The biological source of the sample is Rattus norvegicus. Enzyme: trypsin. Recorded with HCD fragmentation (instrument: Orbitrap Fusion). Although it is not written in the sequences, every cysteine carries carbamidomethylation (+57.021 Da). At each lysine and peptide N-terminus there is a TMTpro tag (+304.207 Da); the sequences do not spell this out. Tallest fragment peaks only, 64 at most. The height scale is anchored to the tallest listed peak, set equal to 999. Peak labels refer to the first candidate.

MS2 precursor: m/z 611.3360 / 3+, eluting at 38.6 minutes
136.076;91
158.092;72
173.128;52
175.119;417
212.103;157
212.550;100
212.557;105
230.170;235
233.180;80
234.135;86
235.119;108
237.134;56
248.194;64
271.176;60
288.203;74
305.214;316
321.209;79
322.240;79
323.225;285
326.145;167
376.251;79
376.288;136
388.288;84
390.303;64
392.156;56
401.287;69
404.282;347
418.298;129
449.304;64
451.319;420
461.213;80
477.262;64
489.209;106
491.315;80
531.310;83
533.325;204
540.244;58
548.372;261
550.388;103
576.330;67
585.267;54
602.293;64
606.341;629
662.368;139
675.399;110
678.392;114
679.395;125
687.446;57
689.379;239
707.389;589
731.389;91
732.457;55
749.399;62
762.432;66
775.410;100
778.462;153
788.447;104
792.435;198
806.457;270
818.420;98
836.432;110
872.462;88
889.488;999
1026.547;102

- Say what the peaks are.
  136.076 → Imm-Y
158.092 → y1-NH3+
175.119 → y1+
212.103 → int(PN)
235.119 → int(HP)
237.134 → int(VH)
271.176 → y2-NH3+
288.203 → y2+
305.214 → intact tag
326.145 → int(PNN)
376.288 → a1+
392.156 → int(NNY)
401.287 → y3+
404.282 → b1+
489.209 → int(PNNY)
491.315 → b2+
602.293 → int(PNNYL)
606.341 → b3+
678.392 → y5+
679.395 → a4+
689.379 → b4-H2O+
707.389 → b4+
775.410 → y6-NH3+
778.462 → a5+
788.447 → b5-H2O+
792.435 → y6+
806.457 → b5+
872.462 → y7-NH3+
889.488 → y7+
1026.547 → y8+

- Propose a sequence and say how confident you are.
  VSDTVHPNNYLIR
Chance of being right: 99%

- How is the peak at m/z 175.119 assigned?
  The ion at m/z 175.119 is y1+, corresponding to the last residue (R), charge 1+.